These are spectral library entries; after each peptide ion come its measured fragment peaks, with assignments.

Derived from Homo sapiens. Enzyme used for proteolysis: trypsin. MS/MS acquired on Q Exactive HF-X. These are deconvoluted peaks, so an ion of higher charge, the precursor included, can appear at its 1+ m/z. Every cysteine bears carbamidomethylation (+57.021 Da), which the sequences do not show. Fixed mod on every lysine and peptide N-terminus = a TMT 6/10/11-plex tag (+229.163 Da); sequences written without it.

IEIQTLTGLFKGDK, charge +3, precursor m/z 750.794
    101.071/8 = imm. Q
    102.055/11 = imm. E
    110.072/20
    120.081/43 = imm. F
    136.076/19
    141.103/5
    143.118/4
    155.126/4
    156.124/4
    159.092/5
    169.098/5
    171.113/4
    173.150/7
    175.120/15
    176.160/5
    183.150/14
    186.154/4
    188.160/5
    197.129/8
    201.124/4
    211.145/8
    215.140/6
    229.119/4
    230.171/100 = cleaved tag
    233.166/5
    240.099/5
    248.182/9
    258.109/4
    299.136/20
    315.260/12 = a1
    340.188/4
    343.255/15 = b1
    376.277/29 = y1
    386.261/4
    390.201/10
    472.298/21 = b2
    503.287/8
    548.326/9 = y3
    585.383/8 = b3
    606.278/5
    663.299/18
    692.410/5
    713.442/7 = b4
    734.373/7
    762.368/14
    814.490/5 = b5
    905.586/5 = y4
    909.437/10
    1052.655/7 = y5
    1066.633/5
    1117.667/5
    1222.759/8 = y7
    1248.706/7
    1323.807/8 = y8
    1476.819/14
    1537.941/5 = y10
    1589.903/5
    1875.104/5 = b13
    2021.219/4
    2075.240/5
    2093.256/31
    2250.383/58 = p
    2546.475/10
    2717.588/4
Conf.: 0.99

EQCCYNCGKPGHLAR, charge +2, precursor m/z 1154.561
    110.071/2 = imm. H
    155.126/3
    156.123/2
    158.136/2
    173.150/2
    175.119/14 = y1
    176.160/2
    186.153/2
    188.160/2
    230.171/30 = cleaved tag
    246.157/5 = y2
    292.141/2 = int(PGH)
    313.244/2
    331.218/10 = a1
    359.214/18 = b1
    359.240/4 = y3
    405.225/3 = int(PGHL)
    459.278/4 = a2
    476.262/2 = int(PGHLA)
    487.272/9 = b2
    496.300/3 = y4
    553.322/2 = y5
    590.341/2
    619.309/5 = a3
    633.348/4 = y6-NH3
    647.303/4 = b3
    650.375/27 = y6
    716.326/2
    779.339/5 = a4
    807.334/4 = b4
    970.397/3 = b5
    1007.632/1 = y7
    1064.656/5 = y8
    1084.440/5 = b6
    1146.059/3 = p-NH3^2+
    1216.478/2 = a7
    1224.686/5 = y9
    1244.472/2 = b7
    1301.490/2 = b8
    1318.520/3
    1338.729/5 = y10
    1501.791/3 = y11
    1502.626/3
    1631.759/6
    1658.750/12 = b9
    1661.823/5 = y12
    1821.850/3 = y13
    1921.892/6 = a12
    1933.887/4
    1949.898/15 = b12
    2035.975/2
    2062.972/5 = b13
    2079.962/2
    2133.976/6
    2133.996/4 = b14
    2137.981/2
    2150.994/11
    2153.000/21
    2200.093/2
    2218.111/5
    2249.089/6
    2274.070/4
    2291.093/22
    2308.120/100 = p
Conf.: 0.99

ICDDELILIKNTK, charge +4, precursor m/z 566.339
    101.071/3
    102.055/12 = imm. E
    103.054/5
    110.072/14
    115.050/6
    120.081/85
    159.092/6
    172.072/5
    177.103/3
    186.088/4
    199.181/4
    214.171/4
    217.153/5
    230.171/39 = cleaved tag
    253.094/11
    297.157/4
    300.131/4
    330.235/4
    343.255/5 = b1
    358.230/17
    371.205/3
    376.277/25 = y1
    386.261/3
    433.298/28
    471.314/11
    477.325/3 = y2
    490.320/41
    573.358/3 = y3-H2O
    591.368/23 = y3
    618.313/6 = b3
    683.394/12
    684.389/4
    702.402/7
    720.411/6
    733.341/16 = b4
    834.390/5 = a5
    862.384/26 = b5
    904.585/3
    948.626/15 = y4
    975.468/14 = b6
    1019.678/4
    1040.653/24
    1061.711/19 = y5
    1136.573/3
    1174.796/29 = y6
    1198.738/11
    1226.736/21
    1243.760/4
    1287.880/12 = y7
    1326.797/11
    1354.792/41
    1463.856/4
    1491.853/13
    1534.895/7
    1589.859/10
    1606.879/100
    1691.969/7
    1719.963/21
    1868.037/5
    1982.060/17
    2052.083/6
    2069.094/3
    2109.103/10
    2126.115/9
Conf.: 0.99